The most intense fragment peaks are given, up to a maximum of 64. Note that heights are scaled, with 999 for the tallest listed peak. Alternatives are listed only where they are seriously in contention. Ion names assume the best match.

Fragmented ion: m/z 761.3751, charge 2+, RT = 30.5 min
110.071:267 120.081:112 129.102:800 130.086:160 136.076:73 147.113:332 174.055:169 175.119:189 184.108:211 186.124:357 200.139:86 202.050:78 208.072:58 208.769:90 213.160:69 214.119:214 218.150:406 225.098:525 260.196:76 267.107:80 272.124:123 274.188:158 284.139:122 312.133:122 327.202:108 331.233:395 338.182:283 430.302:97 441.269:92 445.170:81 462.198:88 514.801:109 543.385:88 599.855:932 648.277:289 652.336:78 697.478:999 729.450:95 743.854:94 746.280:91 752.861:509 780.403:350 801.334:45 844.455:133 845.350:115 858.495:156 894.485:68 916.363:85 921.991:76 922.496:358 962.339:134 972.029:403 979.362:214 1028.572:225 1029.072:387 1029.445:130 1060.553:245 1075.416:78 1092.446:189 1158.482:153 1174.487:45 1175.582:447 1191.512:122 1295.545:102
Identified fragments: 147.113: y1 +K; 218.150: y2 +A; 331.233: y3 +L; 430.302: y4 +V; 543.385: y5 +L; 729.450: y7 +AD; 858.495: y8 +E; 1060.553: y10 +SD; 1175.582: y11 +D; 652.336: y12²⁺ +K; 462.198: b3 +W[Dioxidation]KD; 979.362: b8; 1092.446: b9 +L; 1191.512: b10 +V; 129.102: y1-H2O; 130.086: y1-NH3; 200.139: y2-H2O; 445.170: b3-NH3; 962.339: b8-NH3; 1075.416: b9-NH3; 1174.487: b10-NH3; 752.861: precursor-NH3²⁺; 441.269: internal DLVL
Ranking: {"W[Dioxidation]KDSDEADLVLAK": "probable, 90%"}
Elemental formula: C66H104N16O25; Precursor error: -0.1 ppm; Matched intensity: 36%; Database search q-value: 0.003; From protein: Chromobox protein homolog 3 (CBX3, Q13185); Protein positions: 142-154; Organism: Homo sapiens; Neutral mass: 1520.736 Da; Order not fixed by the main ion series: S4-D5, A7-D8

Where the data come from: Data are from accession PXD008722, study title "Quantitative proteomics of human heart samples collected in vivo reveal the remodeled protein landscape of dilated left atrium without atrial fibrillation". Taxonomy: Homo sapiens. The sample: material: right atrium biopsy; clinical group: mitral valve regurgitation; fraction: 7. Protease for the digest: trypsin. Spectra from Q Exactive, fragmentation method HCD.